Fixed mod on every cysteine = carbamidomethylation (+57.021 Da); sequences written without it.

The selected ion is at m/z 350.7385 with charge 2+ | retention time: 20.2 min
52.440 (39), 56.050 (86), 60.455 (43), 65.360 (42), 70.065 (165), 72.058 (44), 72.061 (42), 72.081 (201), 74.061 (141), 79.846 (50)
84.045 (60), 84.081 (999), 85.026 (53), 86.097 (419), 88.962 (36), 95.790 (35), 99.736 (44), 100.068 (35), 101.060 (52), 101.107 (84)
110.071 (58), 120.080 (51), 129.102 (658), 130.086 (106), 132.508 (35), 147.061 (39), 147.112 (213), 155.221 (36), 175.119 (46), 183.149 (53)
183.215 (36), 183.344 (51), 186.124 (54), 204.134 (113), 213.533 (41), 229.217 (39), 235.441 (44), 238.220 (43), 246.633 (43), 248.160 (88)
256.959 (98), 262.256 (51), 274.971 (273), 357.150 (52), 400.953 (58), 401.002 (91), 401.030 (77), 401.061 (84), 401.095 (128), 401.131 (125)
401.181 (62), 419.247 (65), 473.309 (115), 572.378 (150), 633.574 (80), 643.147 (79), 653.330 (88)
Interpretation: KVGIVGK
Confidence in the match: almost certain, 98%
Mods: none
Precursor error: -2.7 ppm
Share of listed intensity explained: 50%
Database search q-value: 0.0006
Measured neutral mass: 699.462 Da
Peak annotations: 72.08: imm. V | 84.08: imm. K-NH3 | 86.10: imm. L/I | 101.11: a1 | 129.10: y1-H2O | 130.09: y1-NH3 | 147.11: y1 | 186.12: y2-H2O | 204.13: y2 | 473.31: y5 | 572.38: y6

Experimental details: Sample from Schistosoma mansoni. Sample details: material: esophageal fragment of adult worm; time: adult, 45 days after mouse infection. enzyme=trypsin. Which instrument? Q Exactive HF.